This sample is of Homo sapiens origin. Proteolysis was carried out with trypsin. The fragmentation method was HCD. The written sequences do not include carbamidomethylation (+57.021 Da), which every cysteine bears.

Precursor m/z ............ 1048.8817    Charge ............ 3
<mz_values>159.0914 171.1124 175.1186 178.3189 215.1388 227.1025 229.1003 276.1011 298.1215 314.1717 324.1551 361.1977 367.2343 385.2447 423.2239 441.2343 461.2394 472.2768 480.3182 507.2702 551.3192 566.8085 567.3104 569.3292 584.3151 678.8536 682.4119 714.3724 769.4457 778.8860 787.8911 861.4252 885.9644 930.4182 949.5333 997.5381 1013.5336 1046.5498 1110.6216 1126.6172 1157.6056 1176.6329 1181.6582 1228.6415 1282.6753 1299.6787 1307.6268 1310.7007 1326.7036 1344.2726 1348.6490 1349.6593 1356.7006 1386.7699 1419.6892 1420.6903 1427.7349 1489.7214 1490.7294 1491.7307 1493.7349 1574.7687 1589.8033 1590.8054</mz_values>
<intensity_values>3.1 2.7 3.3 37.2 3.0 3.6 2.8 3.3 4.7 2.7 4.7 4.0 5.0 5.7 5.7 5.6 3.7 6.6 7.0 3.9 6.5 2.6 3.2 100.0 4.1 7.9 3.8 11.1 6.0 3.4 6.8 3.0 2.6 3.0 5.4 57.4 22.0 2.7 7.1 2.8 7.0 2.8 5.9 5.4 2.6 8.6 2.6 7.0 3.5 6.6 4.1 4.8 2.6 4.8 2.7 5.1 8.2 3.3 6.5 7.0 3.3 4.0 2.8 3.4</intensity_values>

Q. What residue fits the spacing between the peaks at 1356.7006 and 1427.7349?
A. The two peaks differ by 71.0343; this matches alanine (A), residue mass 71.0371.

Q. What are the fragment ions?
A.
m/z 472.2768: y4
m/z 569.3292: y5
m/z 682.4119: y6
m/z 769.4457: y7
m/z 997.5381: y9
m/z 1110.6216: y10
m/z 1181.6582: y11
m/z 1310.7007: y12
m/z 171.1124: b2
m/z 385.2447: b4
m/z 1157.6056: b11
m/z 1228.6415: b12
m/z 1299.6787: b13
m/z 1356.7006: b14
m/z 678.8536: b14++
m/z 1427.7349: b15
m/z 714.3724: b15++
m/z 1574.7687: b16
m/z 787.8911: b16++
m/z 861.4252: b17++
m/z 551.3192: y5-H2O
m/z 885.9644: y16-H2O++
m/z 367.2343: b4-H2O
m/z 480.3182: b5-H2O
m/z 778.8860: b16-H2O++
m/z 215.1388: int. LT
m/z 227.1025: int. PE
m/z 229.1003: int. PM
m/z 276.1011: int. GAM(+15.99)
m/z 314.1717: int. LEA
m/z 324.1551: int. PPE
m/z 423.2239: int. PPEV
m/z 461.2394: int. FLEA

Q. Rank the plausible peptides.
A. {"AVLTIDEKGTEAAGAM(+15.99)FLEAIPMSIPPEVK": 0.99}

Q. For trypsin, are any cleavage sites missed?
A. 1 (after K8).

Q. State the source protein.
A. Alpha-1-antitrypsin (SERPINA1, P01009), residues 360 to 389.

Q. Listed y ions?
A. y4, y5, y6, y7, y9, y10, y11 and y12.